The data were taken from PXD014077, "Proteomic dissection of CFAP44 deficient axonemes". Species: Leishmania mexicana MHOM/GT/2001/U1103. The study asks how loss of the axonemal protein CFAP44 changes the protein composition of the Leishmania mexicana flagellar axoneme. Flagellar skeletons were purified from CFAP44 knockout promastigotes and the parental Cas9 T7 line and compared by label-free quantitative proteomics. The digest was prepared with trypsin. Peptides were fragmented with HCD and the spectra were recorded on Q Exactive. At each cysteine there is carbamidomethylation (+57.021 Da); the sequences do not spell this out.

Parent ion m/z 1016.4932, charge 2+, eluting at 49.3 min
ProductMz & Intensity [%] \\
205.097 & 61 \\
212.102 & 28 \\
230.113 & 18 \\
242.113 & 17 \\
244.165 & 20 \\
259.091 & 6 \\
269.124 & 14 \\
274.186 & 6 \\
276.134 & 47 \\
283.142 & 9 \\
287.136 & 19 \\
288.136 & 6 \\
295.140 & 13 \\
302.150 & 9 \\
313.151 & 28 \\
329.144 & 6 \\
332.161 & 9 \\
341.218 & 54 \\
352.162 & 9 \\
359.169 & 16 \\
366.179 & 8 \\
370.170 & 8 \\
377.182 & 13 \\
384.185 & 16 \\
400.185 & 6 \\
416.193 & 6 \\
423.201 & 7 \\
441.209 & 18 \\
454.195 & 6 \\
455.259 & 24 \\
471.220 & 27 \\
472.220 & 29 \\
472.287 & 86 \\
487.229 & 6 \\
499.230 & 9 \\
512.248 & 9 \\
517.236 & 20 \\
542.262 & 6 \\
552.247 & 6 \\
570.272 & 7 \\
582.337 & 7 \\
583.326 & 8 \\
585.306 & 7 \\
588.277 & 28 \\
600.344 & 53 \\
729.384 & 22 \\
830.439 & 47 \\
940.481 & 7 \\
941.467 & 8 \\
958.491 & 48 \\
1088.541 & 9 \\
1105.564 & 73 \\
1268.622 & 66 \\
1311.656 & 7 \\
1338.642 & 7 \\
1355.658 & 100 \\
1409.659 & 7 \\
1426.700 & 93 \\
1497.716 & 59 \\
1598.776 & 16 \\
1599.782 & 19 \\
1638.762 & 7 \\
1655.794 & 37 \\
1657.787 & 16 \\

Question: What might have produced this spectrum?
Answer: FGATGTAASYFQTEQPTVR
Confidence: confident, 99%

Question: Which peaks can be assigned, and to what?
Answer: 205.097 = b2; 212.102 = int QT-18; 230.113 = int QT; 274.186 = y2; 276.134 = b3; 287.136 = int GATG; 359.169 = b4-18; 377.182 = b4; 416.193 = b5-18; 455.259 = y4-17; 472.287 = y4; 517.236 = b6-18; 582.337 = y5-18; 583.326 = y5-17; 588.277 = b7-18; 600.344 = y5; 729.384 = y6; 830.439 = y7; 940.481 = y8-18; 941.467 = y8-17; 958.491 = y8; 1088.541 = y9-17; 1105.564 = y9; 1268.622 = y10; 1338.642 = y11-17; 1355.658 = y11; 1409.659 = y12-17; 1426.700 = y12; 1497.716 = y13; 1598.776 = y14; 1599.782 = y14+i; 1638.762 = y15-17; 1655.794 = y15

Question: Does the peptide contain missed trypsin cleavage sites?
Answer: Missed cleavages: none.

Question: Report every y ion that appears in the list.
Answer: y2, y4, y5, y6, y7, y8, y9, y10, y11, y12, y13, y14 and y15.